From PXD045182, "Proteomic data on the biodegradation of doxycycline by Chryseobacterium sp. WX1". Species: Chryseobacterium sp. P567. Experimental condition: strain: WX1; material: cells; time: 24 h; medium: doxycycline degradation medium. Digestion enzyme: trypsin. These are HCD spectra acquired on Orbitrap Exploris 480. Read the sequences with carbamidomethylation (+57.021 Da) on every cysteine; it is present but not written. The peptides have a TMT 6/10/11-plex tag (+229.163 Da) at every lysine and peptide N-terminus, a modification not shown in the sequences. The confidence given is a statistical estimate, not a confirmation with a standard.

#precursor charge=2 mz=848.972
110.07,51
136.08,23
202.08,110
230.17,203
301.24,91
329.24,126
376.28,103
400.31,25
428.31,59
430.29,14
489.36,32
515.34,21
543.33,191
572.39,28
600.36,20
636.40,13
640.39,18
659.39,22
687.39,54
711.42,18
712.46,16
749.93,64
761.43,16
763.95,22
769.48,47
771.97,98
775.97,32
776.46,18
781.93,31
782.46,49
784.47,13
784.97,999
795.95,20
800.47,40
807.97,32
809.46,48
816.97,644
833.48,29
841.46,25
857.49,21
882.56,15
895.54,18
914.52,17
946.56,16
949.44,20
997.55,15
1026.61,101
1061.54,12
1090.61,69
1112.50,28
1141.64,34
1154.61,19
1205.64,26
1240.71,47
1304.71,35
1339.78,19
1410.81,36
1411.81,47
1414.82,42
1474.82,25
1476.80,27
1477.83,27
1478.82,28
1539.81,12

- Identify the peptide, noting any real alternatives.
  VVDGSLGGM(ox)M(ox)LK [99%]

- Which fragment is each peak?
  * 230.17 = tag ion
* 301.24 = a1
* 329.24 = b1
* 376.28 = y1
* 400.31 = a2
* 428.31 = b2
* 489.36 = y2
* 515.34 = a3
* 543.33 = b3
* 572.39 = y3-CH4SO
* 600.36 = b4
* 636.40 = y3
* 659.39 = a5
* 687.39 = b5
* 782.46 = b6-H2O
* 800.47 = b6
* 816.97 = precursor-CH4SO++
* 833.48 = y6-CH4SO
* 857.49 = b7
* 914.52 = b8
* 946.56 = y7-CH4SO
* 997.55 = b9-CH4SO
* 1061.54 = b9
* 1090.61 = y9-CH4SO
* 1154.61 = y9
* 1205.64 = y10-CH4SO
* 1304.71 = y11-CH4SO